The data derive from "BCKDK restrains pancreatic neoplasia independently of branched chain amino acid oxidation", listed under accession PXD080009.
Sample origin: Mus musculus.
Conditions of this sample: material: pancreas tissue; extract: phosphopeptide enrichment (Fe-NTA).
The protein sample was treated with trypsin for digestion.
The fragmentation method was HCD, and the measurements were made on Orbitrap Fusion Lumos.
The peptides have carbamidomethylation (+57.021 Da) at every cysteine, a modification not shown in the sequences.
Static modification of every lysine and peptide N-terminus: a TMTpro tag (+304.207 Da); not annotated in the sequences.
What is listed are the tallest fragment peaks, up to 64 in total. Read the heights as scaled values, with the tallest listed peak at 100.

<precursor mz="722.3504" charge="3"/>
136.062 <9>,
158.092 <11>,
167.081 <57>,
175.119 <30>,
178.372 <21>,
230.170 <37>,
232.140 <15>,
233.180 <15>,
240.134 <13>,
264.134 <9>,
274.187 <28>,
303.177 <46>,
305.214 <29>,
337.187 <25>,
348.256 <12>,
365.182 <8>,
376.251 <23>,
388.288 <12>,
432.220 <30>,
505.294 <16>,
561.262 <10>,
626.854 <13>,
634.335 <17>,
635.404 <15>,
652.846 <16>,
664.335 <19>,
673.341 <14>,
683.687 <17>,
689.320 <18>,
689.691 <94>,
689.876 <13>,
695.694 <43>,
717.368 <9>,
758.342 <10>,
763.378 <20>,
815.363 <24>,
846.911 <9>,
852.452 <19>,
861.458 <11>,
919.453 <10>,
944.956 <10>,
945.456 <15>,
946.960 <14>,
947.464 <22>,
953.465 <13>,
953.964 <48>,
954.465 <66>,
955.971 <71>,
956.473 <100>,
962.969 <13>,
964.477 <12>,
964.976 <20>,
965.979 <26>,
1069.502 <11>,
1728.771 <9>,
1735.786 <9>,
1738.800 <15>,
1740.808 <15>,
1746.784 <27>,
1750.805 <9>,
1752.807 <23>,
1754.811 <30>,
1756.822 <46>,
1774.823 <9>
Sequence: AEEEGKGS(ph)QEEAGR
Confidence: firm
Modifications: phosphorylation on S8; Elemental formula: C73[13C]14H144N21[15N]4O36P; Calculated mass: 2164.0295 Da; Precursor error: -0.0 ppm; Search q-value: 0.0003
Peak identities: 175.119 (y1); 232.140 (y2); 303.177 (y3); 432.220 (y4); 561.262 (y5); 689.320 (y6); 376.251 (b1); 505.294 (b2); 634.335 (b3); 763.378 (b4); 626.854 (b6(2+)); 158.092 (y1-NH3); 758.342 (y7-H3PO4); 815.363 (y8-H3PO4); 652.846 (y10-H3PO4(2+)); 717.368 (y11-H3PO4(2+)); 689.876 (b8-H3PO4(2+)); 348.256 (a1); 689.691 (precursor-H3PO4(3+)); 305.214 (cleaved tag)